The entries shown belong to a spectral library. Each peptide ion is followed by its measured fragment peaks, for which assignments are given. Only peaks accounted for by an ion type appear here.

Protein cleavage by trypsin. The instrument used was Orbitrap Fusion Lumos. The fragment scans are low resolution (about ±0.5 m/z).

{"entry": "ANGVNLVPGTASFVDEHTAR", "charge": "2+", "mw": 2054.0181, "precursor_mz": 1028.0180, "mass": [243.14, 438.35, 439.28, 484.33, 552.29, 569.36, 613.37, 651.41, 668.40, 974.63, 1061.60, 1132.68, 1290.65, 1327.68, 1369.69, 1387.72, 1486.75, 1599.91, 1713.93], "rel": [11, 11, 21, 22, 48, 38, 53, 33, 21, 11, 23, 25, 29, 12, 78, 1000, 103, 27, 37], "assignment": ["b3", "b5-H2O", "b5-NH3", "y4", "b6-NH3", "b6", "y5", "b7-NH3", "b7", "y8", "y9", "y10", "y12", "b14", "y13-H2O", "y13", "y14", "y15", "y16"]}
Posterior probability: 99%

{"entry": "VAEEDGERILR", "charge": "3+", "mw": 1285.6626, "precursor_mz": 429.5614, "mass": [171.18, 175.27, 372.58, 485.45, 494.53, 540.45, 541.52, 550.06, 559.04, 585.64, 594.41, 841.48, 970.48], "rel": [29, 29, 227, 23, 142, 44, 10, 115, 620, 26, 1000, 27, 25], "assignment": ["b2", "y1", "y6^2", "y8-H2O^2", "y8^2", "y4-NH3", "y4-NH3 isotope", "y9-H2O^2", "y9^2", "y10-H2O^2", "y10^2", "y7-NH3", "y8-NH3"]}
Posterior probability: 99%

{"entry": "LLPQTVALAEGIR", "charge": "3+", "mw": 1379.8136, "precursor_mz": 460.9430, "mass": [345.43, 452.32, 474.42, 527.39, 535.45, 545.42, 553.46, 577.97, 652.49, 658.48, 705.46, 723.51, 729.50, 828.57, 836.57, 929.59, 1057.60], "rel": [387, 45, 572, 40, 62, 1000, 96, 174, 77, 442, 109, 165, 740, 185, 28, 607, 110], "assignment": ["y3", "b4", "y4", "y5-H2O", "b5-H2O", "y5", "b5", "y11^2", "b6", "y6", "b7-H2O", "b7", "y7", "y8", "b8", "y9", "y10"]}
Posterior probability: 99%

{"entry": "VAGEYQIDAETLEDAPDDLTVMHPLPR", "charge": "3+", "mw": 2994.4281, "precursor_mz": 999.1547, "mass": [228.26, 272.28, 357.23, 482.45, 492.32, 520.31, 619.45, 648.38, 696.23, 731.43, 750.55, 761.51, 849.56, 853.67, 876.41, 909.63, 947.51, 950.62, 960.58, 1025.31, 1060.83, 1063.68, 1076.57, 1118.28, 1159.62, 1165.83, 1174.89, 1178.68, 1238.76, 1293.75, 1372.77, 1390.79, 1461.83, 1576.81, 1705.89, 1818.93, 1920.01], "rel": [37, 48, 79, 312, 42, 45, 211, 70, 187, 52, 203, 61, 141, 61, 41, 82, 42, 211, 43, 46, 87, 209, 45, 134, 60, 35, 106, 180, 42, 111, 58, 1000, 326, 294, 243, 91, 71], "assignment": ["b3", "y2", "b4", "y4", "a5", "b5", "y5", "b6", "y12^2", "y13^2", "y6", "b7", "y7", "y15^2", "b8", "b17^2", "b9", "y8", "y17^2", "y18^2", "y19^2", "y9", "b10", "y20^2", "b11-H2O", "y21-H2O^2", "y21^2", "y10", "y22^2", "y11", "y12-H2O", "y12", "y13", "y14", "y15", "y16", "y17"]}
Posterior probability: 99%